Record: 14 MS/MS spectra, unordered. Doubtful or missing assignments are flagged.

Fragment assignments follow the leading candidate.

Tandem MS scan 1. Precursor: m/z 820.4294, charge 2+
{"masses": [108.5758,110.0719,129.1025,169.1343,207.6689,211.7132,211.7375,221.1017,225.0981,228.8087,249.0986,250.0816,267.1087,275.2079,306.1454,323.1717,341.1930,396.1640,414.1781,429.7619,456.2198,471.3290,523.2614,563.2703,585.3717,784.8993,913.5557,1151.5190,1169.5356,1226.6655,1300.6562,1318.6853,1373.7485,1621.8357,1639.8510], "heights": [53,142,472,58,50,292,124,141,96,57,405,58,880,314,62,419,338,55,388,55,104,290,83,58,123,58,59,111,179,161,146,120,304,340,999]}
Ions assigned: 110.0719 (imm H), 129.1025 (y1-H2O), 249.0986 (b2-H2O), 267.1087 (b2), 275.2079 (y2), 396.1640 (b3-H2O), 414.1781 (b3), 471.3290 (y4), 585.3717 (y5), 913.5557 (y8), 1151.5190 (b10-H2O), 1169.5356 (b10), 1373.7485 (y12), 1639.8510 (parent)
Peptide matches:
1. EHFGQQNTINPVKK - 90%
Calculated monoisotopic mass: 1638.8478 Da

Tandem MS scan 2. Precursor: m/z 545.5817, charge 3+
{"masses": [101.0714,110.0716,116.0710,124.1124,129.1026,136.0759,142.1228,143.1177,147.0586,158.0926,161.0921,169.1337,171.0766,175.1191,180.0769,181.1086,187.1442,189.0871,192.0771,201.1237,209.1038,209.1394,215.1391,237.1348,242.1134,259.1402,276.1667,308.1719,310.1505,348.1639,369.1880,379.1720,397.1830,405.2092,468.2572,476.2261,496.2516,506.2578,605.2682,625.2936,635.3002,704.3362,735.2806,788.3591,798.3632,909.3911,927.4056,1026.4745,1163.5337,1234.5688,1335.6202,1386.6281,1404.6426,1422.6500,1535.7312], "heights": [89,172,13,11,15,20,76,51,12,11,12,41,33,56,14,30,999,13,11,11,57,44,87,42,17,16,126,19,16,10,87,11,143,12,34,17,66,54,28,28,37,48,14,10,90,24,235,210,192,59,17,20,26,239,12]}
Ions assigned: 158.0926 (y1-NH3), 175.1191 (y1), 476.2261 (y3), 605.2682 (y4), 704.3362 (y5), 735.2806 (b6)
Peptide matches:
1. MKDGEC[+71.0371]PVVEWDR - 90%

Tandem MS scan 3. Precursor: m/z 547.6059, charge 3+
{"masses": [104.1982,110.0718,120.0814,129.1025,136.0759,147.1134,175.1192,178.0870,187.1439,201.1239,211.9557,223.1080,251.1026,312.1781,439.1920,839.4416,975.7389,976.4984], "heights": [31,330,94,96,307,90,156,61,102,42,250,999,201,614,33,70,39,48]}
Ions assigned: 110.0718 (imm H), 136.0759 (imm Y), 175.1192 (y1), 201.1239 (int(LS)), 223.1080 (a2), 251.1026 (b2), 312.1781 (y2), 439.1920 (int(SDVH)), 839.4416 (y7), 976.4984 (y8)
Peptide matches:
1. SYLSDVHAEVIDHR - 90%
Calculated monoisotopic mass: 1639.7954 Da

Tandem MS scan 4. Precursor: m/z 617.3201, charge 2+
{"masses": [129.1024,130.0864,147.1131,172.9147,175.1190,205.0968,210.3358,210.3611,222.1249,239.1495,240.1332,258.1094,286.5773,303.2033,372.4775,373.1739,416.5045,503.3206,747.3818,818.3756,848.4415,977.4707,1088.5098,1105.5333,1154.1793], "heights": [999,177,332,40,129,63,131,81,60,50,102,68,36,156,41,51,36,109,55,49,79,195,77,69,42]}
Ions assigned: 129.1024 (y1-H2O), 130.0864 (y1-NH3), 147.1131 (y1), 239.1495 (b2-H2O), 240.1332 (b2-NH3), 258.1094 (int(QE)), 303.2033 (y3), 373.1739 (int(DSIG)), 503.3206 (y5), 747.3818 (y7), 848.4415 (y8), 977.4707 (y9), 1088.5098 (y10-NH3), 1105.5333 (y10)
Peptide matches:
1. KQETEDSIGVK - 99%
Calculated monoisotopic mass: 1232.6248 Da

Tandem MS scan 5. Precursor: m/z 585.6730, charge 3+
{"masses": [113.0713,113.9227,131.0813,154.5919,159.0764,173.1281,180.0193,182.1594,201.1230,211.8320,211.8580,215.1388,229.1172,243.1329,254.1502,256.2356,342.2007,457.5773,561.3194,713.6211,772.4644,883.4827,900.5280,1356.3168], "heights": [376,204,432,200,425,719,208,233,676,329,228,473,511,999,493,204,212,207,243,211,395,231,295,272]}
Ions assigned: 131.0813 (a2), 159.0764 (b2), 254.1502 (b3-H2O), 342.2007 (int(LEV)), 772.4644 (y6), 900.5280 (y7)
Peptide matches:
1. GTLEVEIIQLVHLYK - 60%
2. something unlisted - 40%

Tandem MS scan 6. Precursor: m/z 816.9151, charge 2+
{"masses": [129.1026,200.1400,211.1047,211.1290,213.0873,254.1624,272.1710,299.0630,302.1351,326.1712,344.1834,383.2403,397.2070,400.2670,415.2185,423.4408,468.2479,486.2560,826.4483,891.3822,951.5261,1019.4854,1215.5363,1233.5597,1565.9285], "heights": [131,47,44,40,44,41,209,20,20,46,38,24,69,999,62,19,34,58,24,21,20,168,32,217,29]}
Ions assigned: 129.1026 (y1-H2O), 200.1400 (int(AK)), 213.0873 (b2-H2O), 254.1624 (int(PR)), 326.1712 (b3-H2O), 344.1834 (b3), 383.2403 (y3-NH3), 397.2070 (b4-H2O), 400.2670 (y3), 415.2185 (b4), 468.2479 (b5-H2O), 486.2560 (b5), 1019.4854 (y8), 1215.5363 (b11-H2O), 1233.5597 (b11)
Peptide matches:
1. ETLAAKPDEYDPRK - 90%
Calculated monoisotopic mass: 1631.8155 Da

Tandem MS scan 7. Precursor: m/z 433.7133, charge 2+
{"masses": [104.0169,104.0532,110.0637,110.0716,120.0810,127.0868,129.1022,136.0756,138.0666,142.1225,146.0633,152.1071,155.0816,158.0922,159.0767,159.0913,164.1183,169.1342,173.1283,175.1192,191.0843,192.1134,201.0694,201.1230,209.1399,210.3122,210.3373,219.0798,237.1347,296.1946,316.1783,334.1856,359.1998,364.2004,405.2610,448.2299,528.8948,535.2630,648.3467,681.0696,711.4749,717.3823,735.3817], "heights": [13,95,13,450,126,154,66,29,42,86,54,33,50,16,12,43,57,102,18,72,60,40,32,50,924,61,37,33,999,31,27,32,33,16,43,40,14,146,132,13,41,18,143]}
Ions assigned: 104.0532 (imm M), 158.0922 (y1-NH3), 159.0913 (imm W), 175.1192 (y1), 191.0843 (a2), 201.0694 (b2-H2O), 219.0798 (b2), 448.2299 (y3), 535.2630 (y4), 648.3467 (y5), 735.3817 (y6)
Peptide matches:
1. MSISWSR - 99%
Calculated monoisotopic mass: 865.4116 Da

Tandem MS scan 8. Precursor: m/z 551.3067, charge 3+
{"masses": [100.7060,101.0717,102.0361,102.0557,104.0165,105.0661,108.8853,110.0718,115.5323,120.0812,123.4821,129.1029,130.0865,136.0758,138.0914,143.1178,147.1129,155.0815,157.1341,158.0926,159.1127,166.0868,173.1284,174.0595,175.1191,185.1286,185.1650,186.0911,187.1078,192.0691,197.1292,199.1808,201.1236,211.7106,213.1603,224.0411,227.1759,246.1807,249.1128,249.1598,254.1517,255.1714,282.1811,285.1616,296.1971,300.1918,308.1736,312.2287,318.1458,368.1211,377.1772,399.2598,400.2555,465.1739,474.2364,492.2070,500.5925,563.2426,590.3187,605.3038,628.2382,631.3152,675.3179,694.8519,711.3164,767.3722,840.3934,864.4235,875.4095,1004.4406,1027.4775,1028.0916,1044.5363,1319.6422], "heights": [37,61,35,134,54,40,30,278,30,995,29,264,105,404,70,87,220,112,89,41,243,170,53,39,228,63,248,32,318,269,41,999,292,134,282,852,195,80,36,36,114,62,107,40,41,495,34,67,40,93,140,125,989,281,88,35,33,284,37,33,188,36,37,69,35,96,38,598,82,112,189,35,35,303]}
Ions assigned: 110.0718 (imm H), 129.1029 (y1-H2O), 130.0865 (y1-NH3), 136.0758 (imm Y), 147.1129 (y1), 199.1808 (a2), 227.1759 (b2), 246.1807 (y2), 254.1517 (int(PGV)), 282.1811 (int(LSV-H2O)), 296.1971 (b3-H2O), 300.1918 (int(LSV)), 312.2287 (int(VLV)), 368.1211 (int(HDD)), 399.2598 (int(SVLV)), 400.2555 (y4), 465.1739 (int(PHDD)), 767.3722 (y7), 864.4235 (y8), 1027.4775 (y9)
Peptide matches:
1. ILSVLVYPHDDPGVK - 99%
Calculated monoisotopic mass: 1650.8981 Da

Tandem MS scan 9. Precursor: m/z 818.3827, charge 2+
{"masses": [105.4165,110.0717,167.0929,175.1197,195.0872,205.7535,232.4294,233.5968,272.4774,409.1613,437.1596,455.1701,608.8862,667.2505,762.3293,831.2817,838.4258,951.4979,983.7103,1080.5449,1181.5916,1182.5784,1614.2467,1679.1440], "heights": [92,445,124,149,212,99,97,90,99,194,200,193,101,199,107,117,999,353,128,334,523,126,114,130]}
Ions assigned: 110.0717 (imm H), 167.0929 (int(GH-CO)), 175.1197 (y1), 195.0872 (int(GH)), 437.1596 (b4-H2O), 455.1701 (b4), 667.2505 (b6-H2O), 838.4258 (y6), 951.4979 (y7), 1080.5449 (y8), 1181.5916 (y9)
Peptide matches:
1. EMGHTELPFYQQR - 90%
Calculated monoisotopic mass: 1634.7511 Da

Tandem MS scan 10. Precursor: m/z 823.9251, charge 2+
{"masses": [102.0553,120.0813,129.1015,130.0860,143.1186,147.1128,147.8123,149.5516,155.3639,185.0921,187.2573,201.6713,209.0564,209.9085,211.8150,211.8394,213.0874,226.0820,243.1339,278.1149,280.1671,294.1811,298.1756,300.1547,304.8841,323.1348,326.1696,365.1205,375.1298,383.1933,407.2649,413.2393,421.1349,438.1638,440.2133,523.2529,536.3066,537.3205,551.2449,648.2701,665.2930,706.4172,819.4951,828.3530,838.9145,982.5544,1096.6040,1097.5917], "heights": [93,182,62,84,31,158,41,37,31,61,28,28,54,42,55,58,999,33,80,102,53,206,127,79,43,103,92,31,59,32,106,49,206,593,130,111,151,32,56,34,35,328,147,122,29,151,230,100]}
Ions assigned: 102.0553 (imm E), 120.0813 (imm F), 129.1015 (y1-H2O), 130.0860 (y1-NH3), 147.1128 (y1), 185.0921 (int(PD-CO)), 209.0564 (b2-NH3), 213.0874 (int(PD)), 226.0820 (b2), 243.1339 (int(IE)), 278.1149 (int(NY)), 294.1811 (y2), 300.1547 (int(GIE)), 323.1348 (b3), 326.1696 (int(PDI)), 407.2649 (y3), 413.2393 (int(IGIE)), 421.1349 (b4-NH3), 438.1638 (b4), 440.2133 (int(NPDI)), 523.2529 (a5), 536.3066 (y4), 551.2449 (b5), 665.2930 (b6), 706.4172 (y6), 819.4951 (y7), 828.3530 (b7), 982.5544 (y8), 1096.6040 (y9)
Peptide matches:
1. (pyro)-QNPDINYIGIELFK - 99%
Calculated monoisotopic mass: 1645.8352 Da

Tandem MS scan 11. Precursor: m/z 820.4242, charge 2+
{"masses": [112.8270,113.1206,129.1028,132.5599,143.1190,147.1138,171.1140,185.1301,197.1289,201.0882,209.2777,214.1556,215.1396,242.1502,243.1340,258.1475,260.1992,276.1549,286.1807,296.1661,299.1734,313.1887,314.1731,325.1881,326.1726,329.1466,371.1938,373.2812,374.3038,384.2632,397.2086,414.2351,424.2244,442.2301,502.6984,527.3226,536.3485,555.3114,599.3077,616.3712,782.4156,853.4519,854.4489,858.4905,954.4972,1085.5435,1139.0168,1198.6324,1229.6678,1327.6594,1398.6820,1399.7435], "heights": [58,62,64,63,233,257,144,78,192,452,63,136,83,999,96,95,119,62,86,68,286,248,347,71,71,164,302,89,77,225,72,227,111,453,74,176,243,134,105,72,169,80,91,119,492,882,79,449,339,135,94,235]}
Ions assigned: 129.1028 (y1-H2O), 143.1190 (int(GI-CO)), 147.1138 (y1), 171.1140 (int(GI)), 185.1301 (int(IA)), 201.0882 (int(AE)), 214.1556 (a3), 215.1396 (int(EI-CO)), 242.1502 (b3), 243.1340 (int(EI)), 260.1992 (y2), 313.1887 (b4), 314.1731 (int(IAE)), 371.1938 (int(GIAE)), 373.2812 (y3), 414.2351 (a5), 424.2244 (b5-H2O), 442.2301 (b5), 527.3226 (a6), 536.3485 (y4), 555.3114 (b6), 782.4156 (y6), 853.4519 (y7), 954.4972 (y8), 1085.5435 (y9), 1198.6324 (y10), 1327.6594 (y11), 1398.6820 (y12)
Peptide matches:
1. AGIAEIMTAMDYLIK - 99%
Calculated monoisotopic mass: 1638.8361 Da

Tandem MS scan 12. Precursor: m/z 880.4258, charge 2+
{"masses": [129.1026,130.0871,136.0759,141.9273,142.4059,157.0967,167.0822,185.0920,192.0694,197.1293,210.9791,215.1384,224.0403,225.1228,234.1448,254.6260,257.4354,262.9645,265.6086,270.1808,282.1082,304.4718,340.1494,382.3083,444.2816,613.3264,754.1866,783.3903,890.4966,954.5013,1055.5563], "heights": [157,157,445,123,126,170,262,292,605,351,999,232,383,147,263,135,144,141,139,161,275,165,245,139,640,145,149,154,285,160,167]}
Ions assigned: 129.1026 (y1-H2O), 130.0871 (y1-NH3), 136.0759 (imm Y), 215.1384 (a2), 225.1228 (b2-H2O), 234.1448 (y2), 340.1494 (b3-H2O), 444.2816 (y4), 890.4966 (y8-CH4SO), 954.5013 (y8), 1055.5563 (y9)
Peptide matches:
1. ELDPSYTSLYM(ox)PLSK - 90%
Calculated monoisotopic mass: 1758.8386 Da

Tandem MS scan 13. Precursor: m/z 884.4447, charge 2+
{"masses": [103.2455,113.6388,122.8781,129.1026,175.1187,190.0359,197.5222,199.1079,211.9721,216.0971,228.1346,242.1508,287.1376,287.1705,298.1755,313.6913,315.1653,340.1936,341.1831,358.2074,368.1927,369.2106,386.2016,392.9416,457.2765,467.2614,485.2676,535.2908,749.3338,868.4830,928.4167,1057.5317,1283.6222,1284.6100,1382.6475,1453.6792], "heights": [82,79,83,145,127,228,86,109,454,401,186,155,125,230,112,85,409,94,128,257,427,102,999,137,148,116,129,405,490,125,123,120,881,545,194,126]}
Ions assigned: 129.1026 (y1-H2O), 216.0971 (b3), 228.1346 (int(GVA)), 287.1705 (a4), 315.1653 (b4), 358.2074 (a5), 368.1927 (b5-H2O), 386.2016 (b5), 457.2765 (a6), 467.2614 (b6-H2O), 485.2676 (b6), 535.2908 (y4), 749.3338 (int(PEWAHQ)), 1057.5317 (y8), 1283.6222 (y10)
Peptide matches:
1. TGGVAVPEWAHQPQYK - 90%
Calculated monoisotopic mass: 1766.8740 Da

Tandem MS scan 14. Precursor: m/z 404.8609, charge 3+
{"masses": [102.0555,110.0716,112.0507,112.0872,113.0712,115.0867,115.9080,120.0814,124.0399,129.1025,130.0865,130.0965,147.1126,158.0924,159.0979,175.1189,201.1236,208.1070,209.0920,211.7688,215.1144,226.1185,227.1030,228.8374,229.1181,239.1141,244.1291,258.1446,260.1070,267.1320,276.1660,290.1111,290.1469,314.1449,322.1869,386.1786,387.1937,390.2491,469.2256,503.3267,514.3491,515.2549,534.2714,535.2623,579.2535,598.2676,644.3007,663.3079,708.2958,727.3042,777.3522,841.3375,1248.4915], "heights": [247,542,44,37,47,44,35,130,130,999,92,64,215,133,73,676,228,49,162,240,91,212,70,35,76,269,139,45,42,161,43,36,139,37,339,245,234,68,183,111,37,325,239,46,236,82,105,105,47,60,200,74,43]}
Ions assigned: 102.0555 (imm E), 112.0872 (imm R-NH3), 120.0814 (imm F), 158.0924 (y1-NH3), 175.1189 (y1), 226.1185 (b2-H2O), 227.1030 (b2-NH3), 244.1291 (b2), 322.1869 (y2), 469.2256 (y3), 598.2676 (y4), 663.3079 (y5-CH4SO), 727.3042 (y5), 777.3522 (y6-CH4SO), 841.3375 (y6)
Peptide matches:
1. KDKNEEM(ox)FR - 99%
Calculated monoisotopic mass: 1211.5605 Da

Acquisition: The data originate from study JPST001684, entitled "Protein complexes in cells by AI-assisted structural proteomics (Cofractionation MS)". The sample derives from Bacillus subtilis subsp. subtilis str. 168. Digestion was done with trypsin. The instrument was Q Exactive.